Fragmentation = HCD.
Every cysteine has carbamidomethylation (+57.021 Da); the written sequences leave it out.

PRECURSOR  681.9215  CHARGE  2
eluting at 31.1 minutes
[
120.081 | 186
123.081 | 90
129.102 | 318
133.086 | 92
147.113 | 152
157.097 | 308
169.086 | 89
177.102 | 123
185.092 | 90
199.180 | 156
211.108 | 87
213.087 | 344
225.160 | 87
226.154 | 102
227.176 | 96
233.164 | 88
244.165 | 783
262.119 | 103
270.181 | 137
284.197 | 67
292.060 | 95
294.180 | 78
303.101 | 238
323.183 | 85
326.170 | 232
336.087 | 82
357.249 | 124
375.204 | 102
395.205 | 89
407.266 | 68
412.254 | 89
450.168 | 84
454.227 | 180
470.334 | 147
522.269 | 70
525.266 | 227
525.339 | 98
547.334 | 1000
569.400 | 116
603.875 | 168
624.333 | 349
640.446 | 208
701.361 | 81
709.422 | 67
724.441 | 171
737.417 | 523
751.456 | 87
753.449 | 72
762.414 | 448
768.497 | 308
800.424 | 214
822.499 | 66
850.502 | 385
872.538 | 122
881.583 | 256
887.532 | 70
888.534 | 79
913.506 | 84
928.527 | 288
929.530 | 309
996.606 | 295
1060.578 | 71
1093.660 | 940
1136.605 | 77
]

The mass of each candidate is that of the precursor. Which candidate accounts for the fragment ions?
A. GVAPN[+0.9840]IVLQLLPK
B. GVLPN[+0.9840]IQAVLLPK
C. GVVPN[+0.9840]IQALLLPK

The answer is B.

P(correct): 0.99
Interpreted peaks:
y10(2+): 547.334
y10: 1093.660
y2: 244.165
int. PN[+0.9840]IQAV: 624.333
int. PN[+0.9840]: 213.087
a2: 129.102
y7: 768.497
b2: 157.097
y9: 996.606
y8: 881.583
int. LPN[+0.9840]: 326.170
int. PN[+0.9840]IQA: 525.266
int. PN[+0.9840]IQ: 454.227
y11(2+): 603.875
int. LL-CO: 199.180
y1: 147.113
y4: 470.334
b3: 270.181
y3: 357.249
y5: 569.400
y2-H2O: 226.154
int. LL: 227.176
int. PN[+0.9840]-CO: 185.092
int. IQAV: 412.254
int. AVL: 284.197